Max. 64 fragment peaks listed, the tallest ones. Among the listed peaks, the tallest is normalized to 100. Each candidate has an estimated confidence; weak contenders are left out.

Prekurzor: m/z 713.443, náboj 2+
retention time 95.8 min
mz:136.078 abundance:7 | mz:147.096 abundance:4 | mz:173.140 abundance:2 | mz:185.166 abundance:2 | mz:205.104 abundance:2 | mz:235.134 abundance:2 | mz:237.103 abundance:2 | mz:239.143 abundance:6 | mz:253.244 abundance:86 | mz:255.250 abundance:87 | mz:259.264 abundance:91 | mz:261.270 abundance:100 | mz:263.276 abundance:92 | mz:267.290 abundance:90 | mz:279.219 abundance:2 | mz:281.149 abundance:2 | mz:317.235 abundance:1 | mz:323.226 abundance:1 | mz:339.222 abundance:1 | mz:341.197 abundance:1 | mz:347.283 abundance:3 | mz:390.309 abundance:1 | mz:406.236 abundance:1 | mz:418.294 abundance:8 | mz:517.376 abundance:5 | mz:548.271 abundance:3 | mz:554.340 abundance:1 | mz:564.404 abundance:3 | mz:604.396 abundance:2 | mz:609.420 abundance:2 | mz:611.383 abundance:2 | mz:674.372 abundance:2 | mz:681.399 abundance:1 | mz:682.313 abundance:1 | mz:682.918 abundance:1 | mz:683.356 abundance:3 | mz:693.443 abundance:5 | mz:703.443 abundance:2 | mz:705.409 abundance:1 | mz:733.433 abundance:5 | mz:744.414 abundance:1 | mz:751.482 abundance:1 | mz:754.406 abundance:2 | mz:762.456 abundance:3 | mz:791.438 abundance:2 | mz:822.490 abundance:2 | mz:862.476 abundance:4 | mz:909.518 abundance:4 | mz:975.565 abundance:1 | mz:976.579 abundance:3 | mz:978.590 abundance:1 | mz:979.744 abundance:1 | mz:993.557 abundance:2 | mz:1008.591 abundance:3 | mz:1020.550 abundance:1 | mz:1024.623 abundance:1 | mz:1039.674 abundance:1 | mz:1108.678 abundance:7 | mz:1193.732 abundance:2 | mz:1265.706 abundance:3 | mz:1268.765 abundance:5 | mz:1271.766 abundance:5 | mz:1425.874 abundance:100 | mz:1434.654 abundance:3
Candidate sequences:
#1 (tmtpro)-LVSEEIK(tmtpro): 0.70
Peak labels:
390.309 → a1
418.294 → b1
517.376 → b2
564.404 → y2
604.396 → b3
693.443 → y3
733.433 → b4
822.490 → y4
862.476 → b5
909.518 → y5
975.565 → b6
1008.591 → y6
1425.874 → precursor

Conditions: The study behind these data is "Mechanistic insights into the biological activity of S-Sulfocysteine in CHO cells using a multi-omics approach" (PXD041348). This sample is of Cricetulus griseus origin. Recorded for this sample: run type: fraction series; strain: CHO-K1 GS; material: cells; extract: tryptic peptides, high pH reversed-phase fraction; fraction: fraction 2. Proteins were cut into peptides with trypsin. Acquisition instrument: timsTOF Pro.